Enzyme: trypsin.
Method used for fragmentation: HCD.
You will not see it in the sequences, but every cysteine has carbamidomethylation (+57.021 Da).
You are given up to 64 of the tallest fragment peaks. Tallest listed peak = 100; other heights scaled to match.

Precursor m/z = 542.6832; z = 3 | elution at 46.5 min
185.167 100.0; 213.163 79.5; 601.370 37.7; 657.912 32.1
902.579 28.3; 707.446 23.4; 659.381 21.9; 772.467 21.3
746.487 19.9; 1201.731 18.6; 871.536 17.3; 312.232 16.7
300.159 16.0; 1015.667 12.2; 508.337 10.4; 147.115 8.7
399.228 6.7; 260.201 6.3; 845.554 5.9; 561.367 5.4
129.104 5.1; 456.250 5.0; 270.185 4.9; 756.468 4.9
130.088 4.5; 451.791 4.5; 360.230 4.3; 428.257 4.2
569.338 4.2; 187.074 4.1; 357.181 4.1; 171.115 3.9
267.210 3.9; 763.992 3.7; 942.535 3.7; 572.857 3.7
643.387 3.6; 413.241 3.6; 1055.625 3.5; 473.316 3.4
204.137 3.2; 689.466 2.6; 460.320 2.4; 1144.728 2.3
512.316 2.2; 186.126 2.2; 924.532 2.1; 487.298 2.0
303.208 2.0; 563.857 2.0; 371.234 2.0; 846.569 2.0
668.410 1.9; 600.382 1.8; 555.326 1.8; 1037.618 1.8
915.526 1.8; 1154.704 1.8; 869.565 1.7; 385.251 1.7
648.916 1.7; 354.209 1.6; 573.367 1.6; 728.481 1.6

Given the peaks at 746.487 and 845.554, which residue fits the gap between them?
The residue mass of valine (V) is 99.068, which matches the gap of 99.067.

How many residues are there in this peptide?
Peptide length = 16 residues.

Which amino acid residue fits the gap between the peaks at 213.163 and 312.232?
The step is 99.069; valine (V) has residue mass 99.068 and matches it.

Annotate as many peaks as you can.
147.12 y1 +K, 260.20 y2 +I, 460.32 y4 +SI, 561.37 y5 +T, 689.47 y6 +K, 746.49 y7 +G, 845.55 y8 +V, 902.58 y9 +G, 451.79 y9^2+, 1015.67 y10 +L, 508.34 y10^2+, 572.86 y11^2+ +E, 1201.73 y12 +G, 601.37 y12^2+, 657.91 y13^2+ +I, 707.45 y14^2+ +V, 763.99 y15^2+ +L, 213.16 b2 +VL, 312.23 b3 +V, 129.10 y1-H2O, 130.09 y1-NH3, 728.48 y7-H2O, 563.86 y11-H2O^2+, 185.17 a2, 171.12 internal IG, 186.13 internal GK, 187.07 internal GE, 270.19 internal VIG, 300.16 internal IGE, 357.18 internal GELG, 399.23 internal VIGE, 413.24 internal IGEL

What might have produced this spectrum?
VLVIGELGVGKTSIIK
ID confidence: 99%